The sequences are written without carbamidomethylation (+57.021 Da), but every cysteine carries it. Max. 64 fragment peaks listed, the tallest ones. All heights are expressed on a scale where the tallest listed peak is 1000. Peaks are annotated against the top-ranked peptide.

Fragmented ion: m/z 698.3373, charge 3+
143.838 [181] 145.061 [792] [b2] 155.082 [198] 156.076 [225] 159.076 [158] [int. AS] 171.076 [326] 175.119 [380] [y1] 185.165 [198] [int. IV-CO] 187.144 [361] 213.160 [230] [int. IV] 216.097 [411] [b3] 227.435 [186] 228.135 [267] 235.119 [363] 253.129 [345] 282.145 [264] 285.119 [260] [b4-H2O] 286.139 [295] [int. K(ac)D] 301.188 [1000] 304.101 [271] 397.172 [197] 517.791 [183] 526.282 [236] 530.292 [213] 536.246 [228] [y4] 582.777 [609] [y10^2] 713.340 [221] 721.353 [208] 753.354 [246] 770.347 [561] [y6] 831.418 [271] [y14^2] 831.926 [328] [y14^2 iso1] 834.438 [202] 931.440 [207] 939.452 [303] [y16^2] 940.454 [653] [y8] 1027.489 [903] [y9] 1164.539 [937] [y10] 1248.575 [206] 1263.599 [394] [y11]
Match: SGASEK(ac)DIVHSGLAYTMER
Est. probability: 99%
Modified residues: acetylation on K6
Chemical formula: C88H141N25O32S
Calculated monoisotopic mass: 2091.9895 Da
Share of listed intensity explained: 56%
Bond coverage: 10 of 18
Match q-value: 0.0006
Protein: Glutamate dehydrogenase 1, mitochondrial (GLUD1, P00367)
Protein positions: 498-516
Taxon: Homo sapiens
Cleavage: one end was not made by the enzyme
Residues whose order the peaks leave open: S1-G2, S4-E5, K6-I8, G12-L13, A14-Y15, T16-E18

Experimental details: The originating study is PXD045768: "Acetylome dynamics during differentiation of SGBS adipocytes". The material is from Homo sapiens. Sample conditions: strain: SGBS; material: differentiating adipocytes (cells); treatment: adipogenic differentiation; extract: acetyl-lysine immunoaffinity enriched peptides. Proteins were digested with trypsin. The instrument used was Q Exactive HF.